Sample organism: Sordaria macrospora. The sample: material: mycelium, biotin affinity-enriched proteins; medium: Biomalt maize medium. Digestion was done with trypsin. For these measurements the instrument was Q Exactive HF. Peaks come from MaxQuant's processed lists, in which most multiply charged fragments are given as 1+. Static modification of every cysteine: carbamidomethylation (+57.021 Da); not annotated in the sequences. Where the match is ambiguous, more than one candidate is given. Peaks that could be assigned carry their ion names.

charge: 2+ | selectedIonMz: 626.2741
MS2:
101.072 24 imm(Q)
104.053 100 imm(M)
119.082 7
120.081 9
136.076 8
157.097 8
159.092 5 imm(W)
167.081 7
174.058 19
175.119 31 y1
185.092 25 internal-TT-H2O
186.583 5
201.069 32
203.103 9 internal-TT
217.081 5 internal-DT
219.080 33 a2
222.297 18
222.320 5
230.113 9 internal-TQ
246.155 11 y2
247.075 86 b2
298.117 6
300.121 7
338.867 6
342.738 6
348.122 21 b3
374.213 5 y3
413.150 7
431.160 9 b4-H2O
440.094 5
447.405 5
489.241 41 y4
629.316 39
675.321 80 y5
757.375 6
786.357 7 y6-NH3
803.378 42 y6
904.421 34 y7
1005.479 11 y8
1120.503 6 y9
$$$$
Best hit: MDTTQWS[+27.9949]QAR 90%
Molecular formula: C51H78N16O19S
Precursor mass error: -1.1 ppm
Intensity explained: 74%
Source protein: Elongation factor 1-alpha (TEF, Q09069)
Protein's organism: Sordaria macrospora
Neutral mass: 1250.534 Da
Order not shown by the fragments: none